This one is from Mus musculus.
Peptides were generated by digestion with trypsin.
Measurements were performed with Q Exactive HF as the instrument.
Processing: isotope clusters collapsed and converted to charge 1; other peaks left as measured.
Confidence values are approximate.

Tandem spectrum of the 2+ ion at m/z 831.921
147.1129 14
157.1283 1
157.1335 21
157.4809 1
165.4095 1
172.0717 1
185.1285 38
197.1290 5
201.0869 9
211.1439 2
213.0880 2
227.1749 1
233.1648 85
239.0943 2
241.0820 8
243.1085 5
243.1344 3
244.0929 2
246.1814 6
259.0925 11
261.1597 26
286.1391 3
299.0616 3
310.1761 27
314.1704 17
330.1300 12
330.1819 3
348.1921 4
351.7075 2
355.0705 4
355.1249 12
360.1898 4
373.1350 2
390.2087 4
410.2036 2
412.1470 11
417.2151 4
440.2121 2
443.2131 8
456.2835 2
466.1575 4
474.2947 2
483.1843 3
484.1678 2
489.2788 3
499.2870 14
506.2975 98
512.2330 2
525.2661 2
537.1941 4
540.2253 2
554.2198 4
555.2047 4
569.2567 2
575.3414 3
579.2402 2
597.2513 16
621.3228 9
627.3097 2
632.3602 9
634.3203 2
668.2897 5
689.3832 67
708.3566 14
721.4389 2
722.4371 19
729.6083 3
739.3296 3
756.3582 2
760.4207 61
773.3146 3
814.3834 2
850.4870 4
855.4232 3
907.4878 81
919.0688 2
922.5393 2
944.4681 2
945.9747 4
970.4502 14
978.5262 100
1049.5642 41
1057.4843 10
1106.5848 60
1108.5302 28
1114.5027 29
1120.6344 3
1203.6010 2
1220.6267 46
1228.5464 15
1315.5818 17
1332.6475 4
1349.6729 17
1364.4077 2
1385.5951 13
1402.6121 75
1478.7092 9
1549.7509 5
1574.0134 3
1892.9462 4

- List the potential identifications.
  {"IAEENGAAFAGGTDLVK": "very high, 99%"}

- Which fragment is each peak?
  147.1129 y1, 246.1814 y2, 474.2947 y4, 575.3414 y5, 632.3602 y6, 689.3832 y7, 760.4207 y8, 907.4878 y9, 978.5262 y10, 1049.5642 y11, 1106.5848 y12, 1220.6267 y13, 1349.6729 y14, 1478.7092 y15, 1549.7509 y16, 185.1285 b2, 314.1704 b3, 443.2131 b4, 756.3582 b8, 456.2835 y4-H2O, 1203.6010 y13-NH3, 1332.6475 y14-NH3, 540.2253 b5-NH3, 597.2513 b6-NH3, 668.2897 b7-NH3, 739.3296 b8-NH3, 157.1335 a2, 172.0717 internal-NG, 201.0869 internal-AE, 241.0820 internal-EE-H2O, 243.1085 internal-NGA, 244.0929 internal-EN, 259.0925 internal-EE, 330.1300 internal-AEE, 355.1249 internal-EEN-H2O, 373.1350 internal-EEN

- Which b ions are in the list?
  b2, b3, b4 and b8.